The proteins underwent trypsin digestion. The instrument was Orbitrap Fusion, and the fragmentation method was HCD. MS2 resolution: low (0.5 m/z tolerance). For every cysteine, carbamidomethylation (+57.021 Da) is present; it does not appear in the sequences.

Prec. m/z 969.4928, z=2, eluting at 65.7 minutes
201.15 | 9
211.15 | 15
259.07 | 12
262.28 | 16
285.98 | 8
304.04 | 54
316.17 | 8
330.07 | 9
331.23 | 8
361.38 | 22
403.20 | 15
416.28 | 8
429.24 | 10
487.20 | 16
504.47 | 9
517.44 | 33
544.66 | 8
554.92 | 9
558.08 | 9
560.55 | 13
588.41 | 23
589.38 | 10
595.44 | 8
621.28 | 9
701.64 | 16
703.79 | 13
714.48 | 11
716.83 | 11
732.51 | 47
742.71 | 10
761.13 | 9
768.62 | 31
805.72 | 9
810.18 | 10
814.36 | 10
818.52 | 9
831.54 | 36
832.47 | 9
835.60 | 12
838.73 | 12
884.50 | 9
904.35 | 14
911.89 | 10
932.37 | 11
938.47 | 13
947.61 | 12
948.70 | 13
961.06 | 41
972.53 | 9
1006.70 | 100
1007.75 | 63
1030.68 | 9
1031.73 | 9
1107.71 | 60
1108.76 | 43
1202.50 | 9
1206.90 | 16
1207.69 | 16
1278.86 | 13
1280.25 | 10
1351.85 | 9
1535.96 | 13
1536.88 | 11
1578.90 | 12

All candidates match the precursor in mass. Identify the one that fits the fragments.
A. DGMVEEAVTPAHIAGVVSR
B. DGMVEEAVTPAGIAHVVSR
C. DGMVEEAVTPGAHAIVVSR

Selected: A, DGMVEEAVTPAHIAGVVSR.

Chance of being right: 99%
Annotation: 262.28 = y2 | 304.04 = b3 | 361.38 = y3 | 403.20 = b4 | 517.44 = y5 | 588.41 = y6 | 589.38 = y6 isotope | 701.64 = y7 | 714.48 = b7-H2O | 732.51 = b7 | 768.62 = y15^2+ | 831.54 = b8 | 832.47 = b8 isotope | 838.73 = y8 | 932.37 = b9 | 1006.70 = y10 | 1007.75 = y10 isotope | 1107.71 = y11 | 1108.76 = y11 isotope | 1206.90 = y12 | 1535.96 = y15 | 1536.88 = y15 isotope